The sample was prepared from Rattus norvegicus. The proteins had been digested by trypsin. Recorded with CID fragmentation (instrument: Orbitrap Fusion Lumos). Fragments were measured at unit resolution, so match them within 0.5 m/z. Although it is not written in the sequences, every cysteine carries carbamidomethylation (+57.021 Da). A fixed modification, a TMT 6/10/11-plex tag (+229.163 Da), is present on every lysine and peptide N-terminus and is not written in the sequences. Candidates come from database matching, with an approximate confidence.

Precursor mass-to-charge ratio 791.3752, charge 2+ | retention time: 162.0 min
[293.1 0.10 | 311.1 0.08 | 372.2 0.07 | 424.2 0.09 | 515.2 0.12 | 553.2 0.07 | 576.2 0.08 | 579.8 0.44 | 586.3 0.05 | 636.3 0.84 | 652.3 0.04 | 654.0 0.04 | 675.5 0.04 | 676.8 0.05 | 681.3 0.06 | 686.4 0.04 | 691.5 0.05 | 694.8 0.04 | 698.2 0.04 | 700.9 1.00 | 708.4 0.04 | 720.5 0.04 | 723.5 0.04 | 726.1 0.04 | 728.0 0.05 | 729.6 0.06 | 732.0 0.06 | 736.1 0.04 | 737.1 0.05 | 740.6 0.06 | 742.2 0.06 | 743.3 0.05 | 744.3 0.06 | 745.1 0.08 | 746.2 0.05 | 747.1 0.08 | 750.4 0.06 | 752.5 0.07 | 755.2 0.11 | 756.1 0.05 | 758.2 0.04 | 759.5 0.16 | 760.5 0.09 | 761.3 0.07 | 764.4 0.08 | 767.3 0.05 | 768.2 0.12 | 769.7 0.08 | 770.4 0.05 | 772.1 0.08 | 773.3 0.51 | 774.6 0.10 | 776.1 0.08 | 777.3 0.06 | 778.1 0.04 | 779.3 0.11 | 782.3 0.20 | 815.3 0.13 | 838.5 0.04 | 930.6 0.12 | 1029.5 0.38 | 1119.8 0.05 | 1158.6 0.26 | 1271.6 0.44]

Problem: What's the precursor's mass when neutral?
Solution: That works out to 1580.736 Da: (m/z − 1.00728) × 2.

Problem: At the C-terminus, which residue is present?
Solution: Y = tyrosine.

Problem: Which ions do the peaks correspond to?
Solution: y2 +EY 311.1, y3 +I 424.2, y4 +E 553.2, y5 +V 652.3, y6 +D 767.3, y7 +A 838.5, b4 576.2, b6 +PA 744.3, b7 +A 815.3, b8 +D 930.6, b9 +V 1029.5, b10 +E 1158.6, b11 +I 1271.6, y2-H2O 293.1, precursor-H2O²⁺ 782.3

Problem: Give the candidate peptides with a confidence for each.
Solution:
* GSDSPAADVEIEY (very high)